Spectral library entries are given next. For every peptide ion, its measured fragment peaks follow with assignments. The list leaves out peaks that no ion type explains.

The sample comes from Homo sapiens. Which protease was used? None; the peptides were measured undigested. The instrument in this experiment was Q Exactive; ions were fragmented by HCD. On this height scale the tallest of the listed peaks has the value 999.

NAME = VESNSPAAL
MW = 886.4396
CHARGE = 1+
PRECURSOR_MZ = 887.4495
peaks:
- 70.07 -- 66 = P immonium
- 72.08 -- 53 = V immonium
- 86.10 -- 75 = L/I immonium
- 169.10 -- 155 = PA internal
- 202.08 -- 43 = SN internal
- 203.14 -- 36 = y_2
- 229.12 -- 60 = b_2
- 240.13 -- 165 = PAA internal
- 256.13 -- 52 = SPA internal
- 289.11 -- 87 = SNS internal
- 316.15 -- 38 = b_3
- 327.17 -- 75 = SPAA internal
- 370.17 -- 31 = NSPA internal
- 371.23 -- 999 = y_4
- 418.16 -- 34 = ESNS internal
- 440.25 -- 44 = y_5-H2O
- 458.26 -- 171 = y_5
- 499.21 -- 100 = b_5-H2O
- 500.21 -- 34 = b_5-NH3
- 517.22 -- 147 = b_5
- 659.34 -- 44 = y_7
- 667.30 -- 45 = b_7-H2O
- 668.29 -- 51 = b_7-NH3
- 685.31 -- 84 = b_7
- 738.34 -- 79 = b_8-H2O
- 739.33 -- 128 = b_8-NH3
- 756.36 -- 152 = b_8
- 869.44 -- 69 = precursor-H2O
- 870.43 -- 58 = precursor-NH3
How sure: 99%